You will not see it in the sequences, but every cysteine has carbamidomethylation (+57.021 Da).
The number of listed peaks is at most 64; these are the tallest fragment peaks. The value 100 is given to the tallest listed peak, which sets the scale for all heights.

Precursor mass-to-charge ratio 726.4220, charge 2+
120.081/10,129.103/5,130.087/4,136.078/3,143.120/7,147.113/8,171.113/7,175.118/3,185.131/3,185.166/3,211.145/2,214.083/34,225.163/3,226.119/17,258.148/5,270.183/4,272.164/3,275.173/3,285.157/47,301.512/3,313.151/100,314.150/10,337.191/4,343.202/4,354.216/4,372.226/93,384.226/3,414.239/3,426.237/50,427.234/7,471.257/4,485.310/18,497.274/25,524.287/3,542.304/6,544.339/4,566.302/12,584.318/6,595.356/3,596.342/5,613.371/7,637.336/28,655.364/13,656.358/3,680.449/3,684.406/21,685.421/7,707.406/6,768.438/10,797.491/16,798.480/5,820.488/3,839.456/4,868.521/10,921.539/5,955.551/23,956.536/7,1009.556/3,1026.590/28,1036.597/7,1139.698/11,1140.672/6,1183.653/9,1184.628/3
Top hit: (+27.99)-ANVIASALAQIPQK (prob. 90%)
Modifications: formylation on the N-terminus; Formula: C64H110N18O20; Share of listed intensity explained: 78%; Taxon: Homo sapiens
Matched peaks:
* 313.151 = b3
* 372.226 = y3
* 426.237 = b4
* 285.157 = a3
* 214.083 = b2
* 1026.590 = y10
* 637.336 = b7-H2O
* 497.274 = b5
* 955.551 = y9
* 684.406 = y6
* 485.310 = y4
* 226.119 = int PQ
* 797.491 = y7
* 566.302 = b6-H2O
* 1139.698 = y11
* 768.438 = b8
* 868.521 = y8
* 147.113 = y1
* 613.371 = y5
* 258.148 = y2-NH3
* 129.103 = y1-H2O
* 596.342 = y5-NH3
* 839.456 = b9
* 354.216 = y3-H2O
* 343.202 = int IASA
* 130.087 = y1-NH3
* 275.173 = y2
* 185.131 = int IA
* 1009.556 = y10-NH3
* 384.226 = int ALAQ
* 272.164 = int IAS
* 211.145 = int IP

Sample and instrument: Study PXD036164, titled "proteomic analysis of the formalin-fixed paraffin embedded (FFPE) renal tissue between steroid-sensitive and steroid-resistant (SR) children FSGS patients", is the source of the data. The sample is from Homo sapiens. Sample conditions: material: kidney biopsy, formalin-fixed paraffin-embedded; clinical group: focal segmental glomerulosclerosis (children). Protease used: trypsin. Fragmentation by HCD; spectra measured on Q Exactive HF.